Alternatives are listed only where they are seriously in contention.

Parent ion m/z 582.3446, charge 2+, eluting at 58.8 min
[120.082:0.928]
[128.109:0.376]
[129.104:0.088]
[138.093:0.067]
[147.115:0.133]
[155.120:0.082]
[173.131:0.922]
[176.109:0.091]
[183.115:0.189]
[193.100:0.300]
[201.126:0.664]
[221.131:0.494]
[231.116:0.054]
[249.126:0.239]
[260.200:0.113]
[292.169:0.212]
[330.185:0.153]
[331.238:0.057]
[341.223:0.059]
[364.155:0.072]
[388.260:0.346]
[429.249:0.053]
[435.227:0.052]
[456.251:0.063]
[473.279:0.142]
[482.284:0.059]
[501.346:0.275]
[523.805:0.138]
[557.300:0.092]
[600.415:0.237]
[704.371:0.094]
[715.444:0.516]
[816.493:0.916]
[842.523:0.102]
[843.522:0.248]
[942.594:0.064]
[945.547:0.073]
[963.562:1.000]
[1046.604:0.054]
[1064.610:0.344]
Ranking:
#1 VTFTDVLGAIK [0.99]
Mods: none
Chemical formula: C54H90N12O16
Intensity explained: 81%
Cleavages seen: 10 of 10
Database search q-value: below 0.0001
Observed mass: 1162.675 Da
Stretches of unproven order: none
Fragment assignments: 120.08 -> imm F, 129.10 -> y1-H2O, 147.12 -> y1, 173.13 -> a2, 183.12 -> b2-H2O, 201.13 -> b2, 221.13 -> internal TF-CO, 231.12 -> internal TF-H2O, 249.13 -> internal TF, 260.20 -> y2, 330.19 -> b3-H2O, 331.24 -> y3, 341.22 -> internal VLGA, 364.16 -> internal FTD, 388.26 -> y4, 473.28 -> y9-H2O 2+, 482.28 -> y9 2+, 501.35 -> y5, 523.81 -> y10-H2O 2+, 600.42 -> y6, 715.44 -> y7, 816.49 -> y8, 945.55 -> y9-H2O, 963.56 -> y9, 1046.60 -> y10-H2O, 1064.61 -> y10

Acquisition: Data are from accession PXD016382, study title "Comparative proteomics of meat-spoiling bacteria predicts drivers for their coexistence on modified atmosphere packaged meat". Recorded for this sample: material: bacterial cells; medium: meat simulation medium; time: exponential growth phase. Digestion of the proteins employed trypsin. The instrument was Q Exactive HF-X, and the fragmentation method was HCD.